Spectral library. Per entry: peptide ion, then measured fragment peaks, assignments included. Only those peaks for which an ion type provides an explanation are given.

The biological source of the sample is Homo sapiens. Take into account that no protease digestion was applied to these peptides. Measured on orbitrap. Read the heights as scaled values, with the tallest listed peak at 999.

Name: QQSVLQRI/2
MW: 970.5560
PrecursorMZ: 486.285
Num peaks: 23
132.102 41 y1
239.115 93 b2-H2O
240.099 253 b2-NH3
257.125 46 b2
271.177 52 y2-NH3
288.203 94 y2
326.146 40 b3-H2O
327.131 111 b3-NH3
398.253 46 y3-H2O
399.236 81 y3-NH3
412.226 112 b7-NH3^2
416.263 439 y3
425.215 34 b4-H2O
512.320 48 y4-NH3
529.347 686 y4
538.299 51 b5-H2O
628.415 146 y5
666.359 30 b6-H2O
715.448 999 y6
825.493 42 y7-H2O
826.479 77 y7-NH3
840.470 531 b7
843.507 104 y7
Match confidence: near certain, 99%

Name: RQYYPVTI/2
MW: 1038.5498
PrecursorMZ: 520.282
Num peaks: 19
132.102 230 y1
136.076 654 imm(Y)
215.140 85 y2-H2O
233.150 286 y2
268.142 37 b2-NH3
285.168 53 b2
298.177 35 internal PVT
420.236 71 a3
431.205 33 b3-NH3
448.231 356 b3
583.300 482 a4
594.269 61 b4-NH3
611.295 815 b4
708.348 119 b5
779.422 999 a6
807.417 291 b6
880.470 152 a7
890.448 63 b7-H2O
908.466 50 b7
Match confidence: near certain, 99%

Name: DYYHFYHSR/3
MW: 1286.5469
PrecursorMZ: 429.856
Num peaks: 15
120.081 236 imm(F)
136.076 980 imm(Y)
175.119 231 y1
251.103 582 a2
262.152 159 y2
382.185 49 y3-NH3
399.211 274 y3
448.199 154 internal YHF
562.274 444 y4
691.335 32 y5-H2O
692.317 70 y5-NH3
709.344 999 y5
846.405 504 y6
992.440 34 y7-NH3
1009.472 55 y7
Match confidence: near certain, 99%